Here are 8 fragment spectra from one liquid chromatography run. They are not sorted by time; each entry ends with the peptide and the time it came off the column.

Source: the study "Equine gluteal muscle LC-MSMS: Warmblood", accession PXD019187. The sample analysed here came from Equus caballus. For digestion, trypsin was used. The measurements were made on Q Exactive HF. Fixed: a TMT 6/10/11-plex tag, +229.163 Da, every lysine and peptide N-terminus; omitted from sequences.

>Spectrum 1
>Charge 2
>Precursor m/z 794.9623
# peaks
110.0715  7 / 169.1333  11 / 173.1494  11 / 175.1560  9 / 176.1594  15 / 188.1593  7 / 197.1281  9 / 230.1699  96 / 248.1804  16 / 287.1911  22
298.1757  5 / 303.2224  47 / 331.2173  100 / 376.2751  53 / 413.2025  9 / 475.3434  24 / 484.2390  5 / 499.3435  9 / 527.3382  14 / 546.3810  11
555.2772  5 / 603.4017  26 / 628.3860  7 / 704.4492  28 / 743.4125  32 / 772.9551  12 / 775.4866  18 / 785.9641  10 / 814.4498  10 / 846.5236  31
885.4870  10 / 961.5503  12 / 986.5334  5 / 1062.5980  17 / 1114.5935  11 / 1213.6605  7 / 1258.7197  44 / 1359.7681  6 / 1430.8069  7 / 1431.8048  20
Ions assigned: 376.2751 y1, 475.3434 y2, 546.3810 y3, 603.4017 y4, 704.4492 y5, 775.4866 y6, 846.5236 y7, 961.5503 y8, 1062.5980 y9, 1258.7197 y11, 331.2173 b1, 527.3382 b3, 628.3860 b4, 743.4125 b5, 814.4498 b6, 885.4870 b7, 986.5334 b8, 1114.5935 b10, 1213.6605 b11, 303.2224 a1, 499.3435 a3, 785.9641 parent-H2O++, 169.1333 int. PV-CO, 197.1281 int. PV, 298.1757 int. PVT, 413.2025 int. PVTD, 484.2390 int. PVTDA, 555.2772 int. PVTDAA, 230.1699 tag ion
Best match: TPVTDAATGAVK
P(correct): 99%
Recorded at 49.2 min

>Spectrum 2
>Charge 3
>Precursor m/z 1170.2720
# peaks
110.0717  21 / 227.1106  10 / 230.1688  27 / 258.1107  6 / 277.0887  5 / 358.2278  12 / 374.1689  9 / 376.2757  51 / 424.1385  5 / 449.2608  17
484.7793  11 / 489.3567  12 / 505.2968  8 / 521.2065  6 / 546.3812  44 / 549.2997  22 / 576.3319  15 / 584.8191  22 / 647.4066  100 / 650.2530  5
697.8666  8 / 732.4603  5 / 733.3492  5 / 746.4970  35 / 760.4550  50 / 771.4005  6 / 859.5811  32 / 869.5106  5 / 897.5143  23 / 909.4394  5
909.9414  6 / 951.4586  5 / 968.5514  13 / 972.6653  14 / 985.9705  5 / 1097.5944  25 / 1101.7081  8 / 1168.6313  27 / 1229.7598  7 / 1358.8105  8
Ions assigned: 376.2757 y1, 489.3567 y2, 546.3812 y3, 746.4970 y5, 859.5811 y6, 972.6653 y7, 1101.7081 y8, 1229.7598 y9, 1358.8105 y10, 358.2278 b1, 505.2968 b2, 576.3319 b3, 760.4550 b5, 897.5143 b6, 449.2608 b6++, 968.5514 b7, 484.7793 b7++, 1097.5944 b8, 549.2997 b8++, 1168.6313 b9, 584.8191 b9++, 697.8666 b11++, 771.4005 b12++, 909.4394 b14++, 732.4603 a5, 258.1107 int. EQ, 374.1689 int. PEF, 521.2065 int. PEFM[Oxidation], 650.2530 int. PEFM[Oxidation]E, 110.0717 imm H, 230.1688 tag ion, 909.9414 b14++ isotope
Best match: QFAAIHAEAPEFM[Oxidation]EM[Oxidation]SVEQEILVTGIK
P(correct): 99%
Recorded at 84.0 min

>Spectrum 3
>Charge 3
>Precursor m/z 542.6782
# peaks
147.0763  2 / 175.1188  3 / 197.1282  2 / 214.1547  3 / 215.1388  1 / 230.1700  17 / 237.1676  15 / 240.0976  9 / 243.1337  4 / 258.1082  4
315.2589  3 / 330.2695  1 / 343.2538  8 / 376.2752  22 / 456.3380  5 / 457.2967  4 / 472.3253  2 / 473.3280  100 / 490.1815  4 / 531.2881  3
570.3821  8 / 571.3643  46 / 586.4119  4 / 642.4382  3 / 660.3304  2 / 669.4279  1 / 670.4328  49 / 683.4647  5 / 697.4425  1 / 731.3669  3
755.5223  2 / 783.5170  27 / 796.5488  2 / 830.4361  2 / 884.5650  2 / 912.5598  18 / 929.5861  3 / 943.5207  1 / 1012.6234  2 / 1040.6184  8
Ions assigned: 376.2752 y1, 473.3280 y2, 237.1676 y2++, 586.4119 y3, 343.2538 b1, 456.3380 b2, 571.3643 b3, 670.4328 b4, 783.5170 b5, 912.5598 b6, 1040.6184 b7, 697.4425 y4-NH3, 315.2589 a1, 642.4382 a4, 755.5223 a5, 884.5650 a6, 1012.6234 a7, 215.1388 int. LE-CO, 240.0976 int. EQ-H2O, 243.1337 int. LE, 258.1082 int. EQ, 230.1700 tag ion
Best match: ILDVLEQIPK
P(correct): 99%
Recorded at 92.7 min

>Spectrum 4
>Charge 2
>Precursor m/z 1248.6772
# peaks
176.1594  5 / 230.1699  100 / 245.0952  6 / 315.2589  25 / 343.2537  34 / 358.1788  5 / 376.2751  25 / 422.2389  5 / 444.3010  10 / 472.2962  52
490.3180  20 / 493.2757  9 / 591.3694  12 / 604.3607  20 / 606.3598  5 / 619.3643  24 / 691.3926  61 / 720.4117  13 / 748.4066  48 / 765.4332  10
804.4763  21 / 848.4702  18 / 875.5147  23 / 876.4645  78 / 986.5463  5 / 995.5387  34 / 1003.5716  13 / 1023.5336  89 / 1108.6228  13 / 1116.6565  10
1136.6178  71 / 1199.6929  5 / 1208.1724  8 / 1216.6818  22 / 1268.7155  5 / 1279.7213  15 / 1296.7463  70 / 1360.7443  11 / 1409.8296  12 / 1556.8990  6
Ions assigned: 376.2751 y1, 490.3180 y2, 604.3607 y3, 691.3926 y4, 804.4763 y5, 875.5147 y6, 1003.5716 y7, 1116.6565 y8, 1360.7443 y10, 343.2537 b1, 472.2962 b2, 619.3643 b3, 748.4066 b4, 876.4645 b5, 1023.5336 b6, 1136.6178 b7, 986.5463 y7-NH3, 1199.6929 y9-CH4SO, 1296.7463 y10-CH4SO, 1409.8296 y11-CH4SO, 1556.8990 y12-CH4SO, 315.2589 a1, 444.3010 a2, 591.3694 a3, 720.4117 a4, 848.4702 a5, 995.5387 a6, 1108.6228 a7, 1216.6818 parent-CH4SO++, 245.0952 int. PM[Oxidation], 358.1788 int. LPM[Oxidation], 230.1699 tag ion
Best match: IEFEQFLPM[Oxidation]LQAISNNK
P(correct): 99%
Recorded at 94.2 min

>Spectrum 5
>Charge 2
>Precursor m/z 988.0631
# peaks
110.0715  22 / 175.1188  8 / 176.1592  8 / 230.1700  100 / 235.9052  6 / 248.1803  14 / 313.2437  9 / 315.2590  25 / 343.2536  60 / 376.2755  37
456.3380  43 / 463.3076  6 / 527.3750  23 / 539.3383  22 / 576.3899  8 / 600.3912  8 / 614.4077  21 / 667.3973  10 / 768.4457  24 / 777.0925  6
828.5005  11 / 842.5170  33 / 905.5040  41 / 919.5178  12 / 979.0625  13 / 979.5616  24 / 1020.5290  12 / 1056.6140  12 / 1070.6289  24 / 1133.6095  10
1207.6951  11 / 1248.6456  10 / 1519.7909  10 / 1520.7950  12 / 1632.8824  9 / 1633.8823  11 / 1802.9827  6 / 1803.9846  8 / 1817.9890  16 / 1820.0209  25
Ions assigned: 376.2755 y1, 539.3383 y2, 667.3973 y3, 768.4457 y4, 905.5040 y5, 1020.5290 y6, 1133.6095 y7, 1248.6456 y8, 1519.7909 y11, 1632.8824 y12, 343.2536 b1, 456.3380 b2, 527.3750 b3, 614.4077 b4, 842.5170 b6, 1070.6289 b8, 1207.6951 b9, 315.2590 a1, 979.0625 parent-H2O++, 979.5616 parent-NH3++, 110.0715 imm H, 230.1700 tag ion, 1520.7950 y11 isotope, 1633.8823 y12 isotope
Best match: LLASIDIDHTQYK
P(correct): 99%
Recorded at 69.2 min

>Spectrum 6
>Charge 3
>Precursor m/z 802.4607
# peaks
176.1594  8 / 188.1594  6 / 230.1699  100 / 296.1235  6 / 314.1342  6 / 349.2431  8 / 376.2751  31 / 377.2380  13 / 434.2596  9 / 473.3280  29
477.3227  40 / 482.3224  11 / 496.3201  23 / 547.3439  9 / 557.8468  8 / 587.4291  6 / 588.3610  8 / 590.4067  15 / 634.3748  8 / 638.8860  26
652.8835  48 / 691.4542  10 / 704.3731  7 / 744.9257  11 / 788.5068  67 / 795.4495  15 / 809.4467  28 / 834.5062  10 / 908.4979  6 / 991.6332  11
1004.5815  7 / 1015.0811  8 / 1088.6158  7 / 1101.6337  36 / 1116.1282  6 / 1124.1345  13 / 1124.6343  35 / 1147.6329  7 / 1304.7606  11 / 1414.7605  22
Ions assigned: 376.2751 y1, 477.3227 y2, 590.4067 y3, 691.4542 y4, 788.5068 y5, 1004.5815 y7, 1101.6337 y8, 1414.7605 y11, 1015.0811 y15++, 377.2380 b1, 434.2596 b2, 547.3439 b3, 634.3748 b4, 991.6332 b5, 496.3201 b5++, 588.3610 b7++, 1304.7606 b8, 652.8835 b8++, 744.9257 b10++, 809.4467 b11++, 908.4979 b13++, 349.2431 a1, 296.1235 int. PSE-H2O, 314.1342 int. PSE, 230.1699 tag ion
Best match: FGLSKPSEPSEPTITK
P(correct): 99%
Recorded at 61.6 min

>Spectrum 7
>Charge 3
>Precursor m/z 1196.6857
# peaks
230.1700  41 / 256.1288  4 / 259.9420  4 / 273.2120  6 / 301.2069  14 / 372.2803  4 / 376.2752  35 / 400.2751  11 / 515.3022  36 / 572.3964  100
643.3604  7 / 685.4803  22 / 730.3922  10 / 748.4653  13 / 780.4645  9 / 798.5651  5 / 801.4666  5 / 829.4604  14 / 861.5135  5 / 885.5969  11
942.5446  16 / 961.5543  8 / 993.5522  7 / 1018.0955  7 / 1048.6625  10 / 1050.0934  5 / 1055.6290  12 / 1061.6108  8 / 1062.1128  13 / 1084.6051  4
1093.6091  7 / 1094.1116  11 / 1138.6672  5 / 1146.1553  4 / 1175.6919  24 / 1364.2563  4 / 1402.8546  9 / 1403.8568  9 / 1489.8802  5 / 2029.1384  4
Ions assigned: 376.2752 y1, 572.3964 y3, 685.4803 y4, 798.5651 y5, 885.5969 y6, 1048.6625 y7, 1402.8546 y11, 1489.8802 y12, 2029.1384 y17, 301.2069 b1, 400.2751 b2, 515.3022 b3, 643.3604 b4, 730.3922 b5, 829.4604 b6, 942.5446 b7, 1055.6290 b8, 780.4645 b10++, 993.5522 b14++, 1050.0934 b15++, 1093.6091 b16++, 1138.6672 b9-CH4SO, 1084.6051 b16-H2O++, 273.2120 a1, 372.2803 a2, 801.4666 a6, 256.1288 int. SPA, 230.1700 tag ion, 1094.1116 b16++ isotope, 1403.8568 y11 isotope
Best match: AVDQSVLLM[Oxidation]KPEAELSPASVYSLLPVK
P(correct): 99%
Recorded at 92.1 min

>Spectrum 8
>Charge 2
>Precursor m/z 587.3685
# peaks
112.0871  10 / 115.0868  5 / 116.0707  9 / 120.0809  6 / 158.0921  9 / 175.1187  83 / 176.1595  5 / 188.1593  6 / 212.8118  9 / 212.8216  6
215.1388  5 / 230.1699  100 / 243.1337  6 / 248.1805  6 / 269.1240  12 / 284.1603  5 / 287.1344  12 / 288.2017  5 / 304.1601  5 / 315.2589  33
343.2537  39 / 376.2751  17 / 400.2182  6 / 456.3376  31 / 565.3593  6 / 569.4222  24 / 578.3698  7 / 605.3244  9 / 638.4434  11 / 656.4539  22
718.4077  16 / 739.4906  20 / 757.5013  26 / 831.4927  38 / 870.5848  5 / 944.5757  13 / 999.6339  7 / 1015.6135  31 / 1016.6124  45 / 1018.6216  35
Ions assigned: 175.1187 y1, 304.1601 y2, 605.3244 y5, 718.4077 y6, 831.4927 y7, 343.2537 b1, 456.3376 b2, 569.4222 b3, 656.4539 b4, 757.5013 b5, 870.5848 b6, 999.6339 b7, 158.0921 y1-NH3, 287.1344 y2-NH3, 400.2182 y3-NH3, 638.4434 b4-H2O, 739.4906 b5-H2O, 315.2589 a1, 578.3698 parent-H2O++, 215.1388 int. TL, 243.1337 int. LE, 112.0871 imm R-NH3, 230.1699 tag ion
Best match: ILLSTLER
P(correct): 99%
Recorded at 71.0 min